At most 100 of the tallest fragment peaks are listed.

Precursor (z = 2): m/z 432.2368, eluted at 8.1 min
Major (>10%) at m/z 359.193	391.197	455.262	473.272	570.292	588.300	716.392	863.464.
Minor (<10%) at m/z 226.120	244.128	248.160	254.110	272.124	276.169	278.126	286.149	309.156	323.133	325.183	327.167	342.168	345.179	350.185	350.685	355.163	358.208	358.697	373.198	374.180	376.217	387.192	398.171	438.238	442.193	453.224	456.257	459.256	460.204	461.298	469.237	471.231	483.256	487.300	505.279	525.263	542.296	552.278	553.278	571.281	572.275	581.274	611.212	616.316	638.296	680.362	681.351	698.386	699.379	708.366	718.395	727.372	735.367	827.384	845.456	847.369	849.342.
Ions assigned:
248.160 → y2 +TK
376.217 → y3 +Q
473.272 → y4 +P
588.300 → y5 +D
716.392 → y6 +K
358.697 → y6++
276.169 → b2 +FK
391.197 → b3 +D
616.316 → b5 +PQ
358.208 → y3-H2O
359.193 → y3-NH3
455.262 → y4-H2O
570.292 → y5-H2O
571.281 → y5-NH3
698.386 → y6-H2O
699.379 → y6-NH3
350.185 → y6-NH3++
471.231 → b4-NH3
863.464 → precursor
226.120 → int. PQ
244.128 → int. KD
309.156 → int. PQT-H2O
327.167 → int. PQT
442.193 → int. DPQT
469.237 → int. KDPQ
Matches:
#1 FKDPQTK, almost certain
Calculated monoisotopic mass: 862.4549 Da
Precursor mass error: +4.8 ppm
Intensity explained: 76%
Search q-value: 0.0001
Protein: GTP cyclohydrolase 1 (folE, A5FHM7)
Species: Flavobacterium johnsoniae

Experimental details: This one is from Flavobacterium johnsoniae. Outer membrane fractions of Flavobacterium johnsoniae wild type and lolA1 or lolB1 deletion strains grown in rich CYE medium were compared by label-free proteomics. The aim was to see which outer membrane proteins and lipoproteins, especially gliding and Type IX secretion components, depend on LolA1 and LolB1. Cleaved with trypsin. MS used: timsTOF Pro.